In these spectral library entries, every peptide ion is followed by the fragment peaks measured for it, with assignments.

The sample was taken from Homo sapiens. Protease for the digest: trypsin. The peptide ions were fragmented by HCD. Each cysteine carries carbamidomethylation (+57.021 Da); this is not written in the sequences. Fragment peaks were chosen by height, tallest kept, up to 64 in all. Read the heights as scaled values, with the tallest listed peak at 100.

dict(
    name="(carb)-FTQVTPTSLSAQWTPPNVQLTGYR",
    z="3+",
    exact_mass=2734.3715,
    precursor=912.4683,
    msms=[(191.08, 11, "b1"), (199.11, 5, "int TP"), (201.12, 3, "int VT"), (215.14, 4, "int LT"), (227.10, 9), (230.11, 11, "int TQ"), (244.17, 5), (249.12, 3), (268.13, 3), (274.12, 7, "b2-18"), (291.14, 4), (292.13, 7, "b2"), (309.16, 4, "int PPN"), (329.18, 5, "int TQV"), (341.22, 26, "int VQL"), (359.17, 6), (374.17, 7), (377.18, 6), (395.20, 4, "y3"), (402.18, 17, "b3-18"), (420.19, 14, "b3"), (430.23, 3, "int TQVT"), (482.26, 3), (487.25, 3), (488.29, 4), (496.25, 4, "y4"), (519.26, 11, "b4"), (524.28, 4, "y9(2+)"), (572.81, 36, "y10(2+)"), (574.32, 3), (575.23, 11), (609.34, 4, "y5"), (620.30, 7, "b5"), (640.33, 3), (685.36, 6), (737.40, 6, "y6"), (739.31, 3), (748.44, 4), (786.39, 4), (787.41, 4), (836.46, 3, "y7"), (871.43, 3), (919.34, 6), (954.47, 4), (972.48, 7), (973.47, 4), (1031.59, 5), (1047.56, 13, "y9"), (1073.53, 3), (1087.43, 12), (1088.63, 3), (1127.60, 4), (1144.61, 100, "y10"), (1245.66, 26, "y11"), (1258.73, 3), (1313.54, 6), (1413.72, 3), (1431.74, 13, "y12"), (1460.61, 3), (1461.60, 4), (1559.80, 4, "y13"), (1630.82, 3, "y14"), (1631.85, 6), (1717.86, 3, "y15")]
)
Posterior probability: 0.99

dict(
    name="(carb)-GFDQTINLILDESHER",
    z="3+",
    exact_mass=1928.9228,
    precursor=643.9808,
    msms=[(169.13, 5), (175.12, 9, "y1"), (177.10, 27), (183.11, 7), (183.15, 7), (187.14, 8, "int TI-28"), (199.18, 6), (200.14, 9, "int IN-28"), (201.12, 20, "int LD-28"), (205.10, 11), (211.14, 5), (215.14, 8, "int TI"), (228.13, 18, "int IN"), (229.12, 17, "int LD"), (244.09, 14, "int DQ"), (248.10, 8, "b2"), (263.10, 12, "int FD"), (304.16, 6, "y2"), (320.12, 11), (327.13, 9, "int DQT-18"), (329.18, 10, "int TIN"), (341.22, 13, "int INL"), (345.14, 7, "int DQT"), (363.13, 7, "b3"), (416.23, 5), (440.21, 10), (441.22, 7, "y3"), (442.27, 6, "int TINL"), (443.21, 8, "y7(2+)"), (465.80, 21), (494.30, 5), (499.75, 6, "y8(2+)"), (528.25, 13, "y4"), (531.32, 5), (553.30, 8), (558.53, 5), (607.38, 8), (613.31, 11, "y10(2+)"), (635.32, 13), (657.29, 28, "y5"), (669.85, 8, "y11(2+)"), (671.42, 5), (720.35, 7), (720.48, 11), (720.88, 6), (766.90, 5), (772.32, 46, "y6"), (775.40, 7, "y13-18(2+)"), (775.90, 11, "y13-17(2+)"), (816.40, 5), (829.48, 6), (831.45, 18), (833.41, 5, "y14-17(2+)"), (833.57, 6), (841.91, 6), (842.42, 7), (885.40, 100, "y7"), (930.60, 51), (998.49, 54, "y8"), (1061.64, 13), (1111.57, 17, "y9"), (1225.62, 35, "y10"), (1227.60, 8), (1338.70, 7, "y11")]
)
Posterior probability: 0.99

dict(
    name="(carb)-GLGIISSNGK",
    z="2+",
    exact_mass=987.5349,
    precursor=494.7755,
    msms=[(101.04, 3, "b1"), (101.07, 3), (110.07, 10), (120.08, 12), (129.10, 13, "y1-18"), (130.07, 1), (130.09, 5, "y1-17"), (136.08, 5), (143.12, 30, "int LG-28"), (147.11, 9, "y1"), (157.10, 3), (171.11, 15, "int LG"), (173.09, 2), (173.13, 7, "int IS-28"), (175.12, 7), (183.11, 3, "int IS-18"), (185.17, 4), (186.12, 17, "a2"), (199.18, 5), (200.14, 2), (201.12, 16, "int IS"), (202.08, 3, "int SN"), (204.13, 18, "y2"), (213.16, 2), (214.12, 63, "b2"), (216.10, 4), (221.54, 4), (228.14, 11), (233.17, 1), (271.14, 100, "b3"), (283.14, 5), (284.20, 5, "int LGI"), (301.15, 8, "y3-17"), (313.22, 4), (318.18, 17, "y3"), (335.18, 2), (338.22, 3), (346.14, 3, "int SSNG"), (356.23, 5), (370.17, 3), (384.18, 2), (384.23, 8), (387.20, 5, "y4-18"), (388.18, 7, "y4-17"), (405.21, 22, "y4"), (435.23, 1), (457.21, 3), (459.22, 1), (464.27, 4), (474.23, 4, "y5-18"), (475.22, 8, "y5-17"), (476.39, 2), (492.24, 51, "y5"), (569.31, 2), (587.31, 5, "y6-18"), (588.30, 7, "y6-17"), (605.33, 69, "y6"), (664.38, 3), (692.37, 2), (718.41, 8, "y7"), (732.40, 4), (758.40, 3, "y8-17"), (763.45, 4), (775.43, 31, "y8")]
)
Posterior probability: 0.99